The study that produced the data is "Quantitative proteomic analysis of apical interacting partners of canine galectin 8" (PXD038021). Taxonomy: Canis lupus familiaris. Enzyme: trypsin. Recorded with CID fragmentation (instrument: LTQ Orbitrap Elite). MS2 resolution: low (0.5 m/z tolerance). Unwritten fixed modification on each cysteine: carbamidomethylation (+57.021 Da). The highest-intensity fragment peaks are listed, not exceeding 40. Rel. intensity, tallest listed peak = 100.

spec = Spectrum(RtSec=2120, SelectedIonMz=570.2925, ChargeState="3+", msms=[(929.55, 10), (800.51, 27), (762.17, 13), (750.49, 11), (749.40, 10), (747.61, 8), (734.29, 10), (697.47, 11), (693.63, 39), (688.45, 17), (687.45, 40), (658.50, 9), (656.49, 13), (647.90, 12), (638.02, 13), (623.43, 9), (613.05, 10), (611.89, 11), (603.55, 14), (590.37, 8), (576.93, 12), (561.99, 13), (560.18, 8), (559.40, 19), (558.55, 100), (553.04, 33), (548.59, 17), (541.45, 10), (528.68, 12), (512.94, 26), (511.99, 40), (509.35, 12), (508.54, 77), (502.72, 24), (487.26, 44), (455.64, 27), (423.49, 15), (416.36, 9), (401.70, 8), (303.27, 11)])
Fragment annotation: 558.55 = y5, 508.54 = y13(3+), 487.26 = y4, 687.45 = y6, 511.99 = b9(2+), 693.63 = y12(2+), 455.64 = b8(2+), 800.51 = y7, 559.40 = y5 13C, 688.45 = y6 13C, 762.17 = y13(2+), 611.89 = b11(2+), 303.27 = y2, 929.55 = y8, 541.45 = y5-NH3, 416.36 = y3
Ranked matches:
* DAHAKQEELEAALQR, probability 99%
Modifications: none | Formula: C71H117N23O26 | Calculated monoisotopic mass: 1707.8540 Da | Precursor error: +1.0 ppm | Share of listed intensity explained: 61% | Bonds covered: 9 of 14 | Protein match: Keratin, type II cytoskeletal 7 (KRT86, A0A8I3PV96) | Residues whose order the peaks leave open: D1-A2, A4-E7, Q14-R15